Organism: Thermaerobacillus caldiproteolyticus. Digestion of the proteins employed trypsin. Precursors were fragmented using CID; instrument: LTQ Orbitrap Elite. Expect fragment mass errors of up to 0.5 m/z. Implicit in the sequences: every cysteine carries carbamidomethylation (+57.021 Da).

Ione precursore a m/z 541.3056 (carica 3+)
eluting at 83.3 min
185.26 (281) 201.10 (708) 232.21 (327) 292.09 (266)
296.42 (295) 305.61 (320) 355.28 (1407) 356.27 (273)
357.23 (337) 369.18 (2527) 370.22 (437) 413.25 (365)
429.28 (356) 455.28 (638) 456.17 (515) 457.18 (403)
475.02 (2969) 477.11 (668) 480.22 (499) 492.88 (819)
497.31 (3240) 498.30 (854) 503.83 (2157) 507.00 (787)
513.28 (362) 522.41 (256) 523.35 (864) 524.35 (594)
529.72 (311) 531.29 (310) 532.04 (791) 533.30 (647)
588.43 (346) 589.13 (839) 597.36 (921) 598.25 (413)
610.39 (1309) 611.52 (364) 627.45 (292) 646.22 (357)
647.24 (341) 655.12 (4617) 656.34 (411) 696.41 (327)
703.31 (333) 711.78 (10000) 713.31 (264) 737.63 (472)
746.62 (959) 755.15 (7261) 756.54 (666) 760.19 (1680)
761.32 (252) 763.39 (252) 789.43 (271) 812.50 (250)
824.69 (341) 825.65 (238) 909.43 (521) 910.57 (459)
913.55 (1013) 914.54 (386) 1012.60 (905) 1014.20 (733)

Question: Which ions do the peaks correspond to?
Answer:
711.78,y12^2
755.15,y13^2
655.12,y11^2
497.31,y4
475.02,y12^3
369.18,y3
503.83,y13^3
355.28,y6^2
610.39,y5
913.55,b8
597.36,y10^2
1012.60,b9
498.30,y4+i
507.00,b9^2
201.10,b2
480.22,y4-NH3
370.22,y3+i
914.54,b8+i
611.52,y5+i
429.28,b4
232.21,y2
627.45,b11^2

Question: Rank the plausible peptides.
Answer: LSLDQIKDVIQHGR (firm, 99%)